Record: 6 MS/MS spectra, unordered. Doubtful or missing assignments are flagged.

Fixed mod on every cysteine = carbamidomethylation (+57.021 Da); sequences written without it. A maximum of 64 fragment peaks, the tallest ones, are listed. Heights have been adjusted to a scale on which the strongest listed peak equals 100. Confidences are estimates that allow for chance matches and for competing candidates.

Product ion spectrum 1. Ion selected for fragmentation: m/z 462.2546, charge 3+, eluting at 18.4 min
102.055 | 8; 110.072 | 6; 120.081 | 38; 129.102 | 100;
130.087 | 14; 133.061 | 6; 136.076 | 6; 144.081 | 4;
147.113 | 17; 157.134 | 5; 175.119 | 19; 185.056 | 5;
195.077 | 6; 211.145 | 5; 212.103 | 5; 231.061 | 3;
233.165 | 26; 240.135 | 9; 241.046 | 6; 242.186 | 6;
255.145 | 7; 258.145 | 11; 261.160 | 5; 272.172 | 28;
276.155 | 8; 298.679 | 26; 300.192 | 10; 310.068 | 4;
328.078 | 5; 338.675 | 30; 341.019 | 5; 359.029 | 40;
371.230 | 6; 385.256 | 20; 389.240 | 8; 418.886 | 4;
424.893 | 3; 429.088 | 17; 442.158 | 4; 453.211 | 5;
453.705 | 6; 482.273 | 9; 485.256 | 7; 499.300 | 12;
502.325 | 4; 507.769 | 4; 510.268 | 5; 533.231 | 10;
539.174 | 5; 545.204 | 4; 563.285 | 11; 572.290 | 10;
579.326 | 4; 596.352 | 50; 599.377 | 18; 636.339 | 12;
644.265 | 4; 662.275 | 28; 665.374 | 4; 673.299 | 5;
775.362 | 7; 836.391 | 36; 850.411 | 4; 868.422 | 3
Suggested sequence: KLEEM[Oxidation]LPLGPNK (55%); else anything else (45%)
Precursor neutral mass: 1383.742 Da
Ions assigned:
  129.102 y1-H2O
  147.113 y1
  130.087 y1-NH3
  563.285 y10-H2O^2+
  572.290 y10^2+
  102.055 Imm-E
  242.186 b2
  371.230 b3
  507.769 y9^2+

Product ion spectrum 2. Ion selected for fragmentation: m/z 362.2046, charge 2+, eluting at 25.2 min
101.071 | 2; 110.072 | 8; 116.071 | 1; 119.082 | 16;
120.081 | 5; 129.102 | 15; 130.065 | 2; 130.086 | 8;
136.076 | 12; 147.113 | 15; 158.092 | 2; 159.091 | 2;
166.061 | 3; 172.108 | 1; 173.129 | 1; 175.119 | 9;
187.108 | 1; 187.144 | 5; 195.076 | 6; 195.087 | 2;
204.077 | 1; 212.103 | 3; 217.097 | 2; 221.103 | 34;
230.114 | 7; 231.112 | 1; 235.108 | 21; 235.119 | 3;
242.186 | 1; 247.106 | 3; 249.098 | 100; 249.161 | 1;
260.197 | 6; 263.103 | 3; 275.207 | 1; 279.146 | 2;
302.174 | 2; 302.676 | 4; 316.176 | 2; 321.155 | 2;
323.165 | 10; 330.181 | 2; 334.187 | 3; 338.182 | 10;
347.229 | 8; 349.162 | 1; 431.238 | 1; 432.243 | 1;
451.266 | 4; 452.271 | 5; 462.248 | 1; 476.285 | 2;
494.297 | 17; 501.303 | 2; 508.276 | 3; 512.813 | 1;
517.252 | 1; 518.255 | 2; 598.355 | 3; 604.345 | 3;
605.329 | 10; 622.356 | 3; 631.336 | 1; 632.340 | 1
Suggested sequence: GATFISK (30%); else GATFSIK (5%); else anything else (65%)
The order of two neighbouring residues is in doubt.
Precursor neutral mass: 722.395 Da
Ions assigned (first sequence):
  494.297 y4
  147.113 y1
  129.102 y1-H2O
  130.086 y1-NH3
  347.229 y3
  230.114 b3
  120.081 Imm-F
  212.103 b3-H2O
  101.071 a2
  476.285 y4-H2O

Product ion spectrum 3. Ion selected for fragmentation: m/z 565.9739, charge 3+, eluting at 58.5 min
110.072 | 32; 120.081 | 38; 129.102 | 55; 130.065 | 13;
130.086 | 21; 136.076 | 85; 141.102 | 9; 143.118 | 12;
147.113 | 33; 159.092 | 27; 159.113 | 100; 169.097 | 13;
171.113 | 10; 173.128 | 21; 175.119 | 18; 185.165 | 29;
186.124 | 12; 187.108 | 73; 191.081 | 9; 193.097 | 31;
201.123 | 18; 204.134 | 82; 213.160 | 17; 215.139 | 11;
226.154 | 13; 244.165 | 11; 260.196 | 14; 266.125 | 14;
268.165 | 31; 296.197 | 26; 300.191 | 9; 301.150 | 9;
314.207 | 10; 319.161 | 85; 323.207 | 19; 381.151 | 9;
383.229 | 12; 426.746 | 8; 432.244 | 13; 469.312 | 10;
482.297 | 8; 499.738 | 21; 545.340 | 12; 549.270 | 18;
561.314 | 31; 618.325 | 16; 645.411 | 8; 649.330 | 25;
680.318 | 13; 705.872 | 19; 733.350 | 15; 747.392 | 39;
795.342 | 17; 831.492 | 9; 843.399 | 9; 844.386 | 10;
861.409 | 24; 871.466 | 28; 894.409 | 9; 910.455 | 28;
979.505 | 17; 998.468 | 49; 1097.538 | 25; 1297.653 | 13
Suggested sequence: VSVITIFGPVSNSTM[Oxidation]K (50%); else anything else (50%)
Precursor neutral mass: 1694.900 Da
Ions assigned:
  159.113 a2
  187.108 b2
  129.102 y1-H2O
  120.081 Imm-F
  147.113 y1
  268.165 b3-H2O
  296.197 int(VIT-H2O)
  649.330 y12^2+
  130.086 y1-NH3
  705.872 y13^2+
  1297.653 y12
  169.097 b2-H2O
  314.207 int(VIT)
  301.150 int(VSN)
  300.191 int(SVI)
  482.297 b5-H2O

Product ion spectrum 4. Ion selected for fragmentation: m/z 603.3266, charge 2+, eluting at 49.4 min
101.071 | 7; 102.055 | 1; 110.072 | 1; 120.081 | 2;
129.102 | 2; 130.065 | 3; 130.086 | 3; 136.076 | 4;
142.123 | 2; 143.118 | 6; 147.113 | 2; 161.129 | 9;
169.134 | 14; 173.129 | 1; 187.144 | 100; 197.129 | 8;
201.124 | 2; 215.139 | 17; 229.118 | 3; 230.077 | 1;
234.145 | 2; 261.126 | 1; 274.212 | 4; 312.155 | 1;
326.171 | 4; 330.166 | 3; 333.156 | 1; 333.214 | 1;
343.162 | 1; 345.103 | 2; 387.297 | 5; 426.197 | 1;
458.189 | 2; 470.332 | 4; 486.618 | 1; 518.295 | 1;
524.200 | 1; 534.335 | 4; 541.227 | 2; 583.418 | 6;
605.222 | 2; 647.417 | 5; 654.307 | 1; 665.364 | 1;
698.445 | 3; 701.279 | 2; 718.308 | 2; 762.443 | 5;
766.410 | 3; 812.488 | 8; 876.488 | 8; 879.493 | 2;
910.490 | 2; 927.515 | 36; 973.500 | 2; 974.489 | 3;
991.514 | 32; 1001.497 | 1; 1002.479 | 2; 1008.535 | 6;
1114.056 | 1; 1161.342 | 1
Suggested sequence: TIDDIMELKK (40%); else anything else (60%)
Precursor neutral mass: 1204.639 Da
Ions assigned:
  187.144 a2
  991.514 y8
  215.139 b2
  197.129 b2-H2O
  876.488 y7
  330.166 b3
  229.118 int(ID)
  130.086 y1-NH3
  974.489 y8-NH3
  147.113 y1
  129.102 y1-H2O
  201.124 int(ID-CO)
  973.500 y8-H2O
  312.155 b3-H2O
  102.055 Imm-E

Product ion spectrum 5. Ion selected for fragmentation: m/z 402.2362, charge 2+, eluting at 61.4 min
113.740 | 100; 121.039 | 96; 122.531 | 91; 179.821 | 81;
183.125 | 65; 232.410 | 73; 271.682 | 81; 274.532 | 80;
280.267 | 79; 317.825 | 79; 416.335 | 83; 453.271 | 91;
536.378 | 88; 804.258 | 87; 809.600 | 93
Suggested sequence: LIEPFGK (15%); else ILEPFGK (15%); else anything else (70%)
I/L variants: identical fragment masses.
Precursor neutral mass: 802.458 Da
Ions assigned (first sequence):
  453.271 b4

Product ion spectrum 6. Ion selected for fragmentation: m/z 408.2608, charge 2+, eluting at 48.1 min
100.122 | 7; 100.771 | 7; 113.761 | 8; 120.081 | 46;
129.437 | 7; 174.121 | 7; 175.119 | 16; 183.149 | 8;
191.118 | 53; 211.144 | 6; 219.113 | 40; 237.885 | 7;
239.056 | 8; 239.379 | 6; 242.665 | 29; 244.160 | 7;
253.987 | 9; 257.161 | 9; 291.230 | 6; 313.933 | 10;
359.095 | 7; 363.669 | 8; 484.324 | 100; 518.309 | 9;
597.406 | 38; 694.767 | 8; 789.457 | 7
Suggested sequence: unknown
Precursor neutral mass: 814.507 Da

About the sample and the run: The protease used was trypsin. Acquired on Q Exactive HF-X.